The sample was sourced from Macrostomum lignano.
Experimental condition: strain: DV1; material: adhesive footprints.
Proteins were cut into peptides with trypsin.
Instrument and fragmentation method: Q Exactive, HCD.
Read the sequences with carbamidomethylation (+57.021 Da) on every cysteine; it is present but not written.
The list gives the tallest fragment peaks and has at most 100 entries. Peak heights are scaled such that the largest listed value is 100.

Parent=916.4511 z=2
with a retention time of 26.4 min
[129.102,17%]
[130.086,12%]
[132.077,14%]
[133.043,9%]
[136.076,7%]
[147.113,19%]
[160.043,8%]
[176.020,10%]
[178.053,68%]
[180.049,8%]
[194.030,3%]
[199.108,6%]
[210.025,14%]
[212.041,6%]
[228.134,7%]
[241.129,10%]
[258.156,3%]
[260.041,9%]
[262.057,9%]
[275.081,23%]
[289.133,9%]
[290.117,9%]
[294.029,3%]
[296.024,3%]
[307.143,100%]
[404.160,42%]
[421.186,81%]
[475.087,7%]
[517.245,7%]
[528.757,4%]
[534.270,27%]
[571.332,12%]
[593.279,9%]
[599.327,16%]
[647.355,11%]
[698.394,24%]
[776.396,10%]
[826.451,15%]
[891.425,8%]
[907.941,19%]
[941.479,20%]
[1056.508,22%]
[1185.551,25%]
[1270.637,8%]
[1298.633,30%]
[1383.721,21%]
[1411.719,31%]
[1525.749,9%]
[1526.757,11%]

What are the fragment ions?
147.113 (y1); 307.143 (y2); 421.186 (y3); 534.270 (y4); 647.355 (y5); 776.396 (y6); 891.425 (y7); 258.156 (b2); 599.327 (b5); 698.394 (b6); 826.451 (b7); 941.479 (b8); 1056.508 (b9); 528.757 (b9++); 1185.551 (b10); 593.279 (b10++); 1298.633 (b11); 1411.719 (b12); 1525.749 (b13); 129.102 (y1-H2O); 130.086 (y1-NH3); 289.133 (y2-H2O); 290.117 (y2-NH3); 404.160 (y3-NH3); 517.245 (y4-NH3); 241.129 (b2-NH3); 571.332 (a5); 1270.637 (a11); 1383.721 (a12); 907.941 (p-NH3++); 228.134 (internal-VQ); 275.081 (internal-NC); 133.043 (immonium C(cam)); 1526.757 (b13 isotope)

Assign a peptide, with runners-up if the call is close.
TRQNVVQDDELINCK
Certainty: confident

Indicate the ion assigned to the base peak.
The signal at m/z 307.143 corresponds to y2, namely the last 2 residues (CK), charge 1+.

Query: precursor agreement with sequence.
Calculated m/z: 916.4520; error: -1.0 ppm.